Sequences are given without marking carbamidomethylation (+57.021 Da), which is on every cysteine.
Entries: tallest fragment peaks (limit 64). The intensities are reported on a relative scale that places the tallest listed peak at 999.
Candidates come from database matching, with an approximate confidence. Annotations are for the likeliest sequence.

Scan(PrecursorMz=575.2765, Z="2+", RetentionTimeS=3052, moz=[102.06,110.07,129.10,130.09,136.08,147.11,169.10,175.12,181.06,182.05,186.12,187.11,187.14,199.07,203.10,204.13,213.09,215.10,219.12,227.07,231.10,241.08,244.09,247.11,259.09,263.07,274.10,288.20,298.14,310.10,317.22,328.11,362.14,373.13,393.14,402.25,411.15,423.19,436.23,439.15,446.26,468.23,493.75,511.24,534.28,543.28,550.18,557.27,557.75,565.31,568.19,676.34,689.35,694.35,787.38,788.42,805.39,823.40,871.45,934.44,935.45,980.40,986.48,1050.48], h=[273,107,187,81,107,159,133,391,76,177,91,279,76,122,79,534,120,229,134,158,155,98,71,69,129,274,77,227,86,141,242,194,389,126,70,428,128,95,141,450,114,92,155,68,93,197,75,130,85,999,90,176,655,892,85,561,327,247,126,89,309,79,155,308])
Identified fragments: y1 147.11; y2 204.13; y3 317.22; y4 446.26; y6 689.35; y7 788.42; y8 935.45; y8^2 468.23; y9 1050.48; b2 215.10; b3 362.14; y1-H2O 129.10; y1-NH3 130.09; y2-H2O 186.12; y8-CH4SO 871.45; y8-CH4SO^2 436.23; y9-CH4SO 986.48; b3-CH4SO 298.14; a2 187.11; precursor-CH4SO^2 543.28; E immonium 102.06
Leading candidate: VDM(+15.99)VNEEIGK
ID confidence: firm
Mods: oxidation on M3
Chemical formula: C47H80N12O19S
Mass error: +0.1 ppm
Intensity explained: 39%
Bond coverage: 8 of 9
Precursor neutral mass: 1148.538 Da
Order taken from the database: N5-E6

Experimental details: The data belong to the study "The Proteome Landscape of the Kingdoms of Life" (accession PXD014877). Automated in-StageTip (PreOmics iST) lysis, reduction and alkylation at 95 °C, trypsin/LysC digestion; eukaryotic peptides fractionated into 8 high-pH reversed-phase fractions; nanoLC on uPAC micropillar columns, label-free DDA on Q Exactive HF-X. Conditions of this sample: organism: Gallus gallus; fraction: high-pH fraction 7. Digestion: trypsin. Precursors were fragmented using HCD.